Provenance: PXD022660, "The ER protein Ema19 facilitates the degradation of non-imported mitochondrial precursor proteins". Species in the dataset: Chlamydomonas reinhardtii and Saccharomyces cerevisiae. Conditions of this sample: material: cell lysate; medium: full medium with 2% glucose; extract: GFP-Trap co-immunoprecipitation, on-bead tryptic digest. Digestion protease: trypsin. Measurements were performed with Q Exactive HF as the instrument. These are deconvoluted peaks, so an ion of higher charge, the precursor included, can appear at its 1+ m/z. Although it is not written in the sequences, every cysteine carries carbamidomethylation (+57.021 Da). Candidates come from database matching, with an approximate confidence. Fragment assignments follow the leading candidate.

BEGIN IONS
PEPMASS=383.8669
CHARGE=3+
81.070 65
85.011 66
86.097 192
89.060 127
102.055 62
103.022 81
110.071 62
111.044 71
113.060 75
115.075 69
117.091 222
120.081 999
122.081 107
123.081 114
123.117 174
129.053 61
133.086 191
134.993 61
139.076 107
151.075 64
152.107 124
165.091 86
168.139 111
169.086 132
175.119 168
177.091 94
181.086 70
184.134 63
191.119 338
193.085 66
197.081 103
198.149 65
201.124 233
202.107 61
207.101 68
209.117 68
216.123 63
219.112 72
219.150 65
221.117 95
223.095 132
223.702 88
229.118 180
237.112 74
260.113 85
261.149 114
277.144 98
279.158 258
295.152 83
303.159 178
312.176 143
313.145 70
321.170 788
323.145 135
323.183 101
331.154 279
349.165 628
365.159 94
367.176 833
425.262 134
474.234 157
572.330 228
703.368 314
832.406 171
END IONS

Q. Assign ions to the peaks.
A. y1 +R 175.12 | y2 +H 312.18 | y3 +I 425.26 | y4 +F 572.33 | y5 +M 703.37 | y6 +E 832.41 | b2 +AF 219.11 | y2-17 295.15 | a2 191.12 | imm L/I 86.10 | imm E 102.06 | imm H 110.07 | imm F 120.08

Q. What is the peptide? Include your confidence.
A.
1) AFVEMFIHR | 99%

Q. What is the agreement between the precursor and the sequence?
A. Calculation gives m/z 383.8673, hence an error of -1.1 ppm.

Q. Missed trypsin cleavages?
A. None.

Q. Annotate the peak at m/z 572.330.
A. The peak at m/z 572.330 is the ion y4, which here means the last 4 residues (FIHR), charge 1+.

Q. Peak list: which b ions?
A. b2.